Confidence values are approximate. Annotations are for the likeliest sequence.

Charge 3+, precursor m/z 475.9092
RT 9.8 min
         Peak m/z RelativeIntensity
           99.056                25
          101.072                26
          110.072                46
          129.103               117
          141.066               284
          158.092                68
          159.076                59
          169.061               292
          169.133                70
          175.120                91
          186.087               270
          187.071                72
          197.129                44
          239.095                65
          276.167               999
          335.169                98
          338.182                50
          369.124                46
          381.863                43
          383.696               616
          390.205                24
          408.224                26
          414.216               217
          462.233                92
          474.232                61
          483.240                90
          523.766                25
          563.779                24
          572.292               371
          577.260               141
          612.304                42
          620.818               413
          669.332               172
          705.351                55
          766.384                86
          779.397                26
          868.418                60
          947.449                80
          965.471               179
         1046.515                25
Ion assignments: y1 (175.120) | y2 (276.167) | y4 (462.233) | y5 (577.260) | y6 (705.351) | y8 (947.449) | y8^2 (474.232) | y9 (1046.515) | y9^2 (523.766) | y10^2 (572.292) | y10^3 (381.863) | y11^2 (620.818) | y11^3 (414.216) | b2 (186.087) | y10-NH3^2 (563.779) | y11-NH3^2 (612.304) | y12-NH3^2 (669.332) | b2-NH3 (169.061) | a2 (158.092) | int(DA-CO) (159.076) | int(PV-CO) (169.133) | int(DA) (187.071) | int(PV) (197.129) | int(NPPV) (408.224) | Q immonium (101.072)
ID: ANPPVNQKDADTR
Posterior probability: 0.99
Modifications: none
Molecular formula: C58H96N20O22
Calculated monoisotopic mass: 1424.7008 Da
Mass error: +3.5 ppm
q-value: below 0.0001
Organism: Paracoccus denitrificans

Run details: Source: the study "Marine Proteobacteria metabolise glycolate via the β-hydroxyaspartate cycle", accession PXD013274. The sample derives from Paracoccus denitrificans PD1222. Experimental condition: strain: PD1222; material: cells; time: mid-exponential phase; extract: SDS lysate, tryptic peptides (SP3). enzyme=trypsin. The instrument in this experiment was Q Exactive.